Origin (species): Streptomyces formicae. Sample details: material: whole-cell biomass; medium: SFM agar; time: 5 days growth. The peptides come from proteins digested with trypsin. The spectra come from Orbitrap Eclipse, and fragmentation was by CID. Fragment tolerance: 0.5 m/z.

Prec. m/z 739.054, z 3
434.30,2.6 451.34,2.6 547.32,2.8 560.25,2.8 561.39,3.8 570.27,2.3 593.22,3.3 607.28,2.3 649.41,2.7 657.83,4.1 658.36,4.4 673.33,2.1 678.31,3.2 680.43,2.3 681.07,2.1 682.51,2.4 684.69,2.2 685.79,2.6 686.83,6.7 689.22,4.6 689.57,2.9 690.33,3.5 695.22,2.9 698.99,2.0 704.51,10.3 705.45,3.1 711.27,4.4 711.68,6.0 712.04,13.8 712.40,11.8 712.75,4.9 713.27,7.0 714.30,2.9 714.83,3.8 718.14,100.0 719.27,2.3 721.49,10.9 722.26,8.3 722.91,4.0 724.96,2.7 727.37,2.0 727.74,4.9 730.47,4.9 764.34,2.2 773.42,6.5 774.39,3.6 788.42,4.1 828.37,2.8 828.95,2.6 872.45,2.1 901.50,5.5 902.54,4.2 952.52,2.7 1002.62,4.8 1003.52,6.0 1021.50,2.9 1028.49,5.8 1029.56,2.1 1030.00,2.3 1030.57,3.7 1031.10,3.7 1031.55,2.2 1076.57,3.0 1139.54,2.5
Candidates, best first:
1. [+304.2071]-EIPEVGM[+15.9949]HTLVEQWAR - 99%
Modifications: a TMTpro tag on the N-terminus and oxidation on M7 | Chemical formula: C92[13C]7H156N24[15N]2O29S | Calculated monoisotopic mass: 2214.1428 Da | Bonds covered: 9 of 15 | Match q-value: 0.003 | Protein: Siderophore biosynthesis non-ribosomal peptide synthetase modules, Bacillibactin synthetase component F (KY5_0303c, A0A291Q0R2) | Measured neutral mass: 2214.140 Da | Stretches of unproven order: P3-E4, G6-M7, V11-E12, Q13-R16
Peak assignments:
560.25 → y(4)
788.42 → y(6) +VE
901.50 → y(7) +L
1002.62 → y(8) +T
1139.54 → y(9) +H
570.27 → y(9)^2
434.30 → b(1) +[+304.2071]-E
547.32 → b(2) +I
773.42 → b(4) +PE
872.45 → b(5) +V
1076.57 → b(7) +GM[+15.9949]
607.28 → b(8)^2 +H
657.83 → b(9)^2 +T
774.39 → b(4) iso1